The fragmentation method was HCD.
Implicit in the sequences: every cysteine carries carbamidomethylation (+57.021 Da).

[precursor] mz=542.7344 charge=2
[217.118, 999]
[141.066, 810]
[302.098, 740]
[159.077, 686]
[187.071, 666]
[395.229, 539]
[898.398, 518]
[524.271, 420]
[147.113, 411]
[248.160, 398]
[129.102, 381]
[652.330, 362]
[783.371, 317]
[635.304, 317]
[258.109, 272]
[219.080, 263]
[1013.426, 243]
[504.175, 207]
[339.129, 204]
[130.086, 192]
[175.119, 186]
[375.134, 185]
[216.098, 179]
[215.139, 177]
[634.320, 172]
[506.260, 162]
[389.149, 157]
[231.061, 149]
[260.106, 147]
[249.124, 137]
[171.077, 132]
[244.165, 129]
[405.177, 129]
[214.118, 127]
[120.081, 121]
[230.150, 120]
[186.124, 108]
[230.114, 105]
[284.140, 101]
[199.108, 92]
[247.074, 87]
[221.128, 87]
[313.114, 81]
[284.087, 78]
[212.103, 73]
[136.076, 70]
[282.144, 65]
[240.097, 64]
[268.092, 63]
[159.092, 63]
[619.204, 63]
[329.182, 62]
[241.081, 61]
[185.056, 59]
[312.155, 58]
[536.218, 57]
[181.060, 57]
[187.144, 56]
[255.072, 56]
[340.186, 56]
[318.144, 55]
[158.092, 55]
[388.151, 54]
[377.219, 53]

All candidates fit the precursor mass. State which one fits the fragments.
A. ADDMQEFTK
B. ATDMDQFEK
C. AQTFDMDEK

A
The number of matched b and y ions is 10 for A, 2 for B and 2 for C.

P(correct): 0.99
Peaks accounted for: [(120.081, "imm(F)"), (129.102, "y1-H2O"), (130.086, "y1-NH3"), (147.113, "y1"), (159.077, "a2"), (187.071, "b2"), (219.080, "DM-CO internal"), (221.128, "FT-CO internal"), (230.114, "QE-CO internal"), (230.150, "y2-H2O"), (231.061, "DD internal"), (240.097, "QE-H2O internal"), (247.074, "DM internal"), (248.160, "y2"), (249.124, "FT internal"), (258.109, "QE internal"), (260.106, "MQ internal"), (284.087, "b3-H2O"), (302.098, "b3"), (375.134, "DMQ internal"), (377.219, "y3-H2O"), (389.149, "MQE internal"), (395.229, "y3"), (405.177, "QEF internal"), (504.175, "DMQE internal"), (506.260, "y4-H2O"), (524.271, "y4"), (536.218, "MQEF internal"), (634.320, "y5-H2O"), (635.304, "y5-NH3"), (652.330, "y5"), (783.371, "y6"), (898.398, "y7"), (1013.426, "y8")]